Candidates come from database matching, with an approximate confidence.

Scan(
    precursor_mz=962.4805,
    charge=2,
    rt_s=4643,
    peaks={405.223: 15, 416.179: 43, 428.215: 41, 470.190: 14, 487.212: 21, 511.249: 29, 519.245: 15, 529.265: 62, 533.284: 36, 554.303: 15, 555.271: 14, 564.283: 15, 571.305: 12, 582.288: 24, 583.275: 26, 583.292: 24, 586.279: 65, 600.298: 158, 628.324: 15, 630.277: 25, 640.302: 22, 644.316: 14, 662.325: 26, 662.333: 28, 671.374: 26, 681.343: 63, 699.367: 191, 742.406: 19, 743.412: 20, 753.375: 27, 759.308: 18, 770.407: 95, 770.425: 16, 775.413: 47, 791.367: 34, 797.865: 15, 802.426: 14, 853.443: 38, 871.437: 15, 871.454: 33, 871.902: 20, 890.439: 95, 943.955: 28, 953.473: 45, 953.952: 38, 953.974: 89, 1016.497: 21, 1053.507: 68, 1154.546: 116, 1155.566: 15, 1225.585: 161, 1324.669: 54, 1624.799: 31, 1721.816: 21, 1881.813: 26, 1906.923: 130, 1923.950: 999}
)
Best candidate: LADQTAVATYDIEQMVR
Conf.: very high
PTMs: none
Monoisotopic mass: 1922.9408 Da
Cleavages seen: 12 of 16
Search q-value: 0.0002
Neutral mass: 1922.946 Da
Identified fragments: y3 (405.223), internal-ADQT (416.179), b4 (428.215), b5-H2O (511.249), b5 (529.265), y4 (533.284), b6-H2O (582.288), b6-NH3 (583.275), b6 (600.298), y5-H2O (644.316), y5 (662.333), a7 (671.374), b7 (699.367), a8 (742.406), b8-NH3 (753.375), b8 (770.407), y6 (775.413), b9-H2O (853.443), b9 (871.454), y7 (890.439), prec-H2O++ (953.473), prec-NH3++ (953.974), b10-H2O (1016.497), y8 (1053.507), y9 (1154.546), y10 (1225.585), y11 (1324.669), y14 (1624.799), y15-H2O (1721.816), prec (1923.950)

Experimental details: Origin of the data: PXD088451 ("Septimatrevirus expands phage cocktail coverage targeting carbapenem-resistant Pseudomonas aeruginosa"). Protein cleavage by trypsin. The mass spectrometer was timsTOF HT.